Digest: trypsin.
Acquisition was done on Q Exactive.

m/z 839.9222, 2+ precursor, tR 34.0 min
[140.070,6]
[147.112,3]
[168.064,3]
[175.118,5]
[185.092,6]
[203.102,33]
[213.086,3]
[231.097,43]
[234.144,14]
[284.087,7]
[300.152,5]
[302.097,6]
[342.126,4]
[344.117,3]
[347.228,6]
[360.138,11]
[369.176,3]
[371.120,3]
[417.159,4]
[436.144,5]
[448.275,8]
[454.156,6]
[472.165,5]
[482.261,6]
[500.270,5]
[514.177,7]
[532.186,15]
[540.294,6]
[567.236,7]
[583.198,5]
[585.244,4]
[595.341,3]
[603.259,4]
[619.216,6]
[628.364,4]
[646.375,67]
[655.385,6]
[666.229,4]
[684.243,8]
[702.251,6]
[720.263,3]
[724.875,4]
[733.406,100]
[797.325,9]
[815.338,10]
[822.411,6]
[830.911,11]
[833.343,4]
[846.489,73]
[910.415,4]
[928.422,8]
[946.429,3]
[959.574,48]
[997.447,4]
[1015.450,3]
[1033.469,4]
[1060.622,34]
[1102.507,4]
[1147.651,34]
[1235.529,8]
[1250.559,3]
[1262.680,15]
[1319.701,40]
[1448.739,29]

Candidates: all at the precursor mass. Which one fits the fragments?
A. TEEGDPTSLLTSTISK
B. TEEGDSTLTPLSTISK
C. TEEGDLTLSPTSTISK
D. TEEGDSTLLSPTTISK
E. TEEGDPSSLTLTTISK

Answer: D
How many b and y ions match? 13 for A, 19 for B, 15 for C, 23 for D and 13 for E.

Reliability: 99%
Identified fragments:
m/z 147.112: y1
m/z 185.092: int(SP)
m/z 203.102: a2
m/z 213.086: b2-H2O
m/z 231.097: b2
m/z 234.144: y2
m/z 284.087: int(EGD-H2O)
m/z 300.152: int(PTT)
m/z 302.097: int(EGD)
m/z 342.126: b3-H2O
m/z 347.228: y3
m/z 360.138: b3
m/z 417.159: b4
m/z 448.275: y4
m/z 500.270: int(PTTIS)
m/z 514.177: b5-H2O
m/z 532.186: b5
m/z 619.216: b6
m/z 628.364: y6-H2O
m/z 646.375: y6
m/z 702.251: b7-H2O
m/z 720.263: b7
m/z 724.875: y14^2
m/z 733.406: y7
m/z 815.338: b8-H2O
m/z 830.911: precursor-H2O^2
m/z 833.343: b8
m/z 846.489: y8
m/z 928.422: b9-H2O
m/z 946.429: b9
m/z 959.574: y9
m/z 1015.450: b10-H2O
m/z 1033.469: b10
m/z 1060.622: y10
m/z 1147.651: y11
m/z 1262.680: y12
m/z 1319.701: y13
m/z 1448.739: y14